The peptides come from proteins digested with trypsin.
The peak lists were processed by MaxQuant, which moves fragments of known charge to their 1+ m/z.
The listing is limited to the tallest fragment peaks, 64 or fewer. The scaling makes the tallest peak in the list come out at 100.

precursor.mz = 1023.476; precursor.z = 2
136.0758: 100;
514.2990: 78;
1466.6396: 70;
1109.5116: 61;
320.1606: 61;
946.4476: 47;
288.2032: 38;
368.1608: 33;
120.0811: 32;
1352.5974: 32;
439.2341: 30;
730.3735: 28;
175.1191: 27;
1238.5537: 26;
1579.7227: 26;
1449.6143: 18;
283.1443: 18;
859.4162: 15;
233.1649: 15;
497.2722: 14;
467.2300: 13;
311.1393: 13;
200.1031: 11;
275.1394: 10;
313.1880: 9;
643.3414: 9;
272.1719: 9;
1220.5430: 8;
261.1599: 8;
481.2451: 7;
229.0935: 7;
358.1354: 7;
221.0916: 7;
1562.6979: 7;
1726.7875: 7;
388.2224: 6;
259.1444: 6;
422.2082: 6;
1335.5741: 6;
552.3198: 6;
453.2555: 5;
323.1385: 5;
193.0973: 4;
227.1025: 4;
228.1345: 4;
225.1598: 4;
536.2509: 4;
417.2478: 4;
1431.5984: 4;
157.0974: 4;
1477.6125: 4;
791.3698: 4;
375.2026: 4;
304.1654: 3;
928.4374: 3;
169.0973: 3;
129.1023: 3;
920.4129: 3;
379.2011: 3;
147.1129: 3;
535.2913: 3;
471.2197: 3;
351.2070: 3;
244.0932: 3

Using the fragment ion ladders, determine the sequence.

Taking the precursor at m/z 1023.476 with its charge of 2+, we get a neutral mass of 2044.937 Da.

We read the y series from the C-terminus, starting from water plus a proton (19.018):
y1 175.1191: +156.1013 = R
y2 288.2032: +113.0841 = L/I
y3 417.2478: +129.0446 = E
y4 514.2990: +97.0512 = P
y5 643.3414: +129.0424 = E
y6 730.3735: +87.0321 = S
y7 859.4162: +129.0427 = E
y8 946.4476: +87.0314 = S
y9 1109.5116: +163.0640 = Y
y10 1238.5537: +129.0421 = E
y11 1352.5974: +114.0437 = N
y12 1466.6396: +114.0422 = N
y13 1579.7227: +113.0831 = L/I
y14 1726.7875: +147.0648 = F
From: last y ion; to: whole peptide (MH+); difference: 319.16 = perhaps R + Y (order unknown)

b-ion ladder, read starting at the N-terminus, from a single proton (1.007):
b ion 157.0974: +156.0901 = perhaps R, or G + V (order unknown)
b ion 320.1606: +163.0632 = Y
b ion 467.2300: +147.0694 = F

Reading, N- to C-terminus: [156.0901]YFLNNEYSESEPELR (unresolved stretches are given as masses). I and L are not distinguished.

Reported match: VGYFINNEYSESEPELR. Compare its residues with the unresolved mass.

156.0901 Da is VG, whose residues add up to 156.090.
The peptide's calculated mass is 2044.938 Da.

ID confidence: 99%
Annotated peaks: 136.0758 is immonium Y; 514.2990 is y(4); 1466.6396 is y(12); 1109.5116 is y(9); 320.1606 is b(3); 946.4476 is y(8); 288.2032 is y(2); 368.1608 is GYF internal; 120.0811 is immonium F; 1352.5974 is y(11); 439.2341 is a(4); 730.3735 is y(6); 175.1191 is y(1); 1238.5537 is y(10); 1579.7227 is y(13); 1449.6143 is y(12)-NH3; 283.1443 is YF-CO internal; 859.4162 is y(7); 233.1649 is FI-CO internal; 497.2722 is y(4)-NH3; 467.2300 is b(4); 311.1393 is YF internal; 643.3414 is y(5); 1220.5430 is y(10)-H2O; 261.1599 is FI internal; 481.2451 is GYFI internal; 229.0935 is NN internal; 358.1354 is NNE internal; 221.0916 is GY internal; 1562.6979 is y(13)-NH3; 1726.7875 is y(14); 1335.5741 is y(11)-NH3; 193.0973 is GY-CO internal; 227.1025 is EP internal; 228.1345 is IN internal; 417.2478 is y(3); 157.0974 is b(2); 791.3698 is b(7)-NH3; 375.2026 is FIN internal; 928.4374 is y(8)-H2O; 129.1023 is a(2); 920.4129 is b(8)-NH3; 471.2197 is INNE internal; 244.0932 is NE internal